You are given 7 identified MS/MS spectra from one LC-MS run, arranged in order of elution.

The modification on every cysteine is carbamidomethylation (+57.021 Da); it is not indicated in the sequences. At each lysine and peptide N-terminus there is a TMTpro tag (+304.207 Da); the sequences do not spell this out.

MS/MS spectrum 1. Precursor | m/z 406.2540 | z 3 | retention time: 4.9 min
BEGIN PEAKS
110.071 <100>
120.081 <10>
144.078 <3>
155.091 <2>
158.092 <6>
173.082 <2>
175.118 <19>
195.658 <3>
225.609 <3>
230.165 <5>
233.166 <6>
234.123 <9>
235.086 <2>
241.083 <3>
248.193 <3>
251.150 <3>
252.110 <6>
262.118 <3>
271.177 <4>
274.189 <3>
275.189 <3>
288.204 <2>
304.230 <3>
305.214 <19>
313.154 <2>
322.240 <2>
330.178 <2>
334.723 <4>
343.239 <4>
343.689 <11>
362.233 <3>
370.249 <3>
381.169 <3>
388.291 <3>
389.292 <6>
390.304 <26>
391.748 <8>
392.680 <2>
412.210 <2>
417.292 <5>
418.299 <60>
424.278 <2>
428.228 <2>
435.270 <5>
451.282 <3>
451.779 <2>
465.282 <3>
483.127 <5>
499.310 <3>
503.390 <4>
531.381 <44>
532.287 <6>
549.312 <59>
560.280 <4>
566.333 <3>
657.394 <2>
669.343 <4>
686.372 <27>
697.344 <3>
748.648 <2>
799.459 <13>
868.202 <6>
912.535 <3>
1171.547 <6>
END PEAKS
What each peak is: [(110.071, "Imm-H"), (418.299, "b1"), (549.312, "y4"), (531.381, "b2"), (686.372, "y5"), (390.304, "a1"), (305.214, "tag ion"), (175.118, "y1"), (799.459, "y6"), (343.689, "y5++"), (120.081, "Imm-F"), (234.123, "int(NF-CO)"), (391.748, "b4++"), (532.287, "y4-NH3"), (252.110, "int(HN)"), (158.092, "y1-NH3"), (435.270, "y3"), (669.343, "y5-NH3"), (503.390, "a2"), (334.723, "b3++"), (271.177, "y2-NH3"), (465.282, "b5++"), (262.118, "int(NF)"), (251.150, "int(IH)"), (912.535, "b5-NH3"), (288.204, "y2")]
ID: IIHNFIR (prob. 0.99)
Explained intensity: 79%

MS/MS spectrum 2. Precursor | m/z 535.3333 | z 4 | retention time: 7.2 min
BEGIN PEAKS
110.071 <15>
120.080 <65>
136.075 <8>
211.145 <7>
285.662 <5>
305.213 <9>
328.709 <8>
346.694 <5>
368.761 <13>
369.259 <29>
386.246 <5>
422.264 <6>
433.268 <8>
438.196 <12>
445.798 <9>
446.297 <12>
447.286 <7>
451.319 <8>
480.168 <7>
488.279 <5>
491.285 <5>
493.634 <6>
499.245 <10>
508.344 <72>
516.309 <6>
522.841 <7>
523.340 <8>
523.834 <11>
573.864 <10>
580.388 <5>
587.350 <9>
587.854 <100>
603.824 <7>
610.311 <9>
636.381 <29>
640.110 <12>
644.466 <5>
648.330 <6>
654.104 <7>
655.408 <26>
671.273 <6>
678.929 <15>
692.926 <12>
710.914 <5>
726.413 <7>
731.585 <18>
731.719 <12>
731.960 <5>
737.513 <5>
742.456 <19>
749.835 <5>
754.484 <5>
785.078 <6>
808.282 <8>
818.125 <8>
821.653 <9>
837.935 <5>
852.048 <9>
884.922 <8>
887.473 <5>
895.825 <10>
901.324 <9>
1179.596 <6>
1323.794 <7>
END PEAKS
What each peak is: [(587.854, "b6++"), (508.344, "y2"), (120.080, "Imm-F"), (369.259, "b1++"), (636.381, "b7++"), (655.408, "y3"), (742.456, "b9++"), (438.196, "int(PGPGE)"), (446.297, "b3++"), (692.926, "b8++"), (305.213, "tag ion"), (451.319, "y1"), (523.340, "b5++"), (211.145, "int(PL)"), (737.513, "b1"), (754.484, "y4")]
ID: KPGPGEPLVFGK (prob. 0.99)
Explained intensity: 52%

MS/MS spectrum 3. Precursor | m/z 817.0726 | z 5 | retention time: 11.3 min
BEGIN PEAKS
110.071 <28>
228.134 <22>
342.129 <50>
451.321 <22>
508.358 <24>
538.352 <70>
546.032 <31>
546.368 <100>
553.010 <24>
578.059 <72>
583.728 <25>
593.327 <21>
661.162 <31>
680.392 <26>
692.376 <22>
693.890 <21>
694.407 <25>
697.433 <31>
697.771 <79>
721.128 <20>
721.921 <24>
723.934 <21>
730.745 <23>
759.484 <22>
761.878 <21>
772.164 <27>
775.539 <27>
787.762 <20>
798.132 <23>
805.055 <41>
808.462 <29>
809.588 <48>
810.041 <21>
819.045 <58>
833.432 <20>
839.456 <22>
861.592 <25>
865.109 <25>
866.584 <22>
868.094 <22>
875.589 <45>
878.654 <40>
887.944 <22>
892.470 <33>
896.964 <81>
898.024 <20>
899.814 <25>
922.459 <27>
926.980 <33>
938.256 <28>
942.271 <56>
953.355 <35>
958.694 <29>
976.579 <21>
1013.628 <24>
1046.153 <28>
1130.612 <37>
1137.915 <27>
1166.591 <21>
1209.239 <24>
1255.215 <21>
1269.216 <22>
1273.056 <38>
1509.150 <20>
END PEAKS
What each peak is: [(546.368, "b7+++"), (896.964, "y14++"), (697.771, "b11+++"), (538.352, "y2"), (819.045, "b7++"), (342.129, "int(PED)"), (875.589, "b8++"), (1130.612, "y7-H2O"), (110.071, "Imm-H"), (1046.153, "b11++"), (775.539, "b6++"), (1209.239, "b14++"), (887.944, "y14-H2O++"), (451.321, "y1"), (866.584, "b8-H2O++"), (810.041, "b7-H2O++"), (1166.591, "y19++")]
ID: KKPALVSIPEDVVQAEAGGMHTVCLSK (prob. 0.90)
Explained intensity: 36%

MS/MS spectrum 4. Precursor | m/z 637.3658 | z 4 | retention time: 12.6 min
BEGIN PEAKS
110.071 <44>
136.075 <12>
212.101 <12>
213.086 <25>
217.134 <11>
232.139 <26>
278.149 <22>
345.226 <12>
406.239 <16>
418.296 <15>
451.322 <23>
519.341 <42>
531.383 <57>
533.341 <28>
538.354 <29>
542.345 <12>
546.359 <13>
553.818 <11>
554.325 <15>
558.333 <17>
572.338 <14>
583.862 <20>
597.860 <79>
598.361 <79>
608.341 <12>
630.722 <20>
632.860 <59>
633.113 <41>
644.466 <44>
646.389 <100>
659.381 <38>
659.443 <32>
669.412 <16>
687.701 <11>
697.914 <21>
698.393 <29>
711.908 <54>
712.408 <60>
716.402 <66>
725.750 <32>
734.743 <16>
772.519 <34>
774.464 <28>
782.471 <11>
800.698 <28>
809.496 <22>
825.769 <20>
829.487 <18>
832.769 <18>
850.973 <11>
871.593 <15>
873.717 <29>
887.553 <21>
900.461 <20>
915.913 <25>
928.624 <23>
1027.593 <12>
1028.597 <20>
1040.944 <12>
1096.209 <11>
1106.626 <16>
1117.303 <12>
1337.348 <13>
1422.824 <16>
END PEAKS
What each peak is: [(646.389, "b9++"), (598.361, "b8++ isotope"), (597.860, "b8++"), (716.402, "y7"), (712.408, "b10++ isotope"), (632.860, "parent-H2O++++"), (531.383, "b2"), (711.908, "b10++"), (644.466, "b3"), (110.071, "Imm-H"), (633.113, "parent-NH3++++"), (659.381, "y6"), (772.519, "b4"), (698.393, "y7-H2O"), (533.341, "b7++"), (232.139, "y2"), (928.624, "b6"), (829.487, "y8"), (558.333, "y5"), (1106.626, "y11-H2O"), (406.239, "y8-H2O++"), (1422.824, "b10"), (871.593, "b5"), (418.296, "b1"), (345.226, "y3"), (1027.593, "y10"), (553.818, "y11-H2O++"), (850.973, "b13-NH3++")]
ID: LLIQVGHEPMPPTLGTNVLGR (prob. 0.99)
Explained intensity: 59%

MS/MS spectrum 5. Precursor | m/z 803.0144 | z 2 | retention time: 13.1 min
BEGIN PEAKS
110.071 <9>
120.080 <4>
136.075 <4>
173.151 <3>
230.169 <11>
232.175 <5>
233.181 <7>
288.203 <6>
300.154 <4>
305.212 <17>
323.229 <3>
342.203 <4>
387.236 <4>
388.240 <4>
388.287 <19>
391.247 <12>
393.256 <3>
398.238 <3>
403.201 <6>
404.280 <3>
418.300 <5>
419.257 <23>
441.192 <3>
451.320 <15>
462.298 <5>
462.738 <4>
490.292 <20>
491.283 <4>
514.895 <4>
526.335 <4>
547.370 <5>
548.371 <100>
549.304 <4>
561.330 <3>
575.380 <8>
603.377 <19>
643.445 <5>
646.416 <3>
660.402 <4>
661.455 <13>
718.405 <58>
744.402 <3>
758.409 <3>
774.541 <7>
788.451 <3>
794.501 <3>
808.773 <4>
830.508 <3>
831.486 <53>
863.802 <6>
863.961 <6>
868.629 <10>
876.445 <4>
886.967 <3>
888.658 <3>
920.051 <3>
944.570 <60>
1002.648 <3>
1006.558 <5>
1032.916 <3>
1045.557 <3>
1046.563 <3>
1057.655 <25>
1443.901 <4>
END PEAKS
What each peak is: [(548.371, "y2"), (944.570, "b6"), (718.405, "b4"), (831.486, "b5"), (1057.655, "b7"), (419.257, "b1"), (490.292, "b2"), (603.377, "b3"), (305.212, "tag ion"), (451.320, "y1"), (661.455, "y3"), (575.380, "a3"), (774.541, "y4"), (462.298, "a2"), (643.445, "y3-H2O"), (300.154, "int(ALD)"), (342.203, "int(LDL)"), (794.501, "parent-NH3++"), (1002.648, "y6")]
ID: NALDLLLPK (prob. 0.99)
Explained intensity: 67%

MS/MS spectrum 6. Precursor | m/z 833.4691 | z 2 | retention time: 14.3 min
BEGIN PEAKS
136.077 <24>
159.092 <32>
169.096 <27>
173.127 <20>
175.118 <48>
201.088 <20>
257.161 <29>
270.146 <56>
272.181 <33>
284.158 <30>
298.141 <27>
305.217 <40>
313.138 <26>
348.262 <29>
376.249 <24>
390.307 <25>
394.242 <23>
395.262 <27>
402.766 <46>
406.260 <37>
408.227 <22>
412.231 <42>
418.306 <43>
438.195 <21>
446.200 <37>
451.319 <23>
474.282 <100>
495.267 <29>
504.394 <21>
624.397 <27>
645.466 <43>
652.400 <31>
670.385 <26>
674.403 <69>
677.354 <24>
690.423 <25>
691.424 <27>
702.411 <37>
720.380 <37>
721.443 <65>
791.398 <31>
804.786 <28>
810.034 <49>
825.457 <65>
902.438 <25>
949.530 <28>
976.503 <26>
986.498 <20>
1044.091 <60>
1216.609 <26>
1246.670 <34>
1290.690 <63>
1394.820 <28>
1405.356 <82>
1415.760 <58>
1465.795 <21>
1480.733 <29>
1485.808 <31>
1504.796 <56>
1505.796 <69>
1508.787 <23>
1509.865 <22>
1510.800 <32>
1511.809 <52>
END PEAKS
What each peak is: [(474.282, "y3"), (1290.690, "y11"), (175.118, "y1"), (159.092, "Imm-W"), (791.398, "y6"), (348.262, "a1"), (691.424, "b4"), (376.249, "b1")]
ID: ATLTLAMADWLR (prob. 0.90)
Explained intensity: 15%

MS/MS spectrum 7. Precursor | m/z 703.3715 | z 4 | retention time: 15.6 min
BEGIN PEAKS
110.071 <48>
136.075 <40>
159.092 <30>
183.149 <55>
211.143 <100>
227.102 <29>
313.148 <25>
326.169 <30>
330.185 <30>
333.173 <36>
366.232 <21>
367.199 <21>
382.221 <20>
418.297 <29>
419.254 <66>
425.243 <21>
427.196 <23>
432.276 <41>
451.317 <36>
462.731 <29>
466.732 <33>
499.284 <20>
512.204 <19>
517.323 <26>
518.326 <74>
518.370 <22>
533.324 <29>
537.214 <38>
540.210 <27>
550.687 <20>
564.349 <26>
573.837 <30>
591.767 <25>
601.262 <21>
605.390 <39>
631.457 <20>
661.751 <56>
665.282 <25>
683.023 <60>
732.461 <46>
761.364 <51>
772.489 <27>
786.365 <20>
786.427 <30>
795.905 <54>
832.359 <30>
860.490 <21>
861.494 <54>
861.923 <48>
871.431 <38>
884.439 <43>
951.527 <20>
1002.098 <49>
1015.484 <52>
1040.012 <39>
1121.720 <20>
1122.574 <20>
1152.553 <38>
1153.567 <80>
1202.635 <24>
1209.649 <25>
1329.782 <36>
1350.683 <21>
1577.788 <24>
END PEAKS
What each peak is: [(518.326, "b2"), (419.254, "b1"), (861.494, "b5"), (1015.484, "y8"), (861.923, "y14-NH3++"), (110.071, "Imm-H"), (732.461, "b4"), (884.439, "y7"), (136.075, "Imm-Y"), (1040.012, "y17++"), (1152.553, "y9"), (326.169, "int(PEV)"), (1350.683, "y11")]
ID: NVITEPIYPEVVHMFAVNMFR (prob. 0.90)
Explained intensity: 27%

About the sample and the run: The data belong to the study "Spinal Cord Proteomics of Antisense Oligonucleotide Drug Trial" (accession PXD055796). The sample was prepared from Homo sapiens. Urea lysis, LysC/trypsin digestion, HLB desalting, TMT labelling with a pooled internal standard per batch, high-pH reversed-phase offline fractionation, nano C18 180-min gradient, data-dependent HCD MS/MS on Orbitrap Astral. Conditions of this sample: run type: fraction series; material: spinal cord tissue; extract: high-pH reversed-phase peptide fraction; fraction: 28. The proteins had been digested by trypsin. The measurements used Orbitrap Astral as the mass spectrometer and HCD for fragmentation.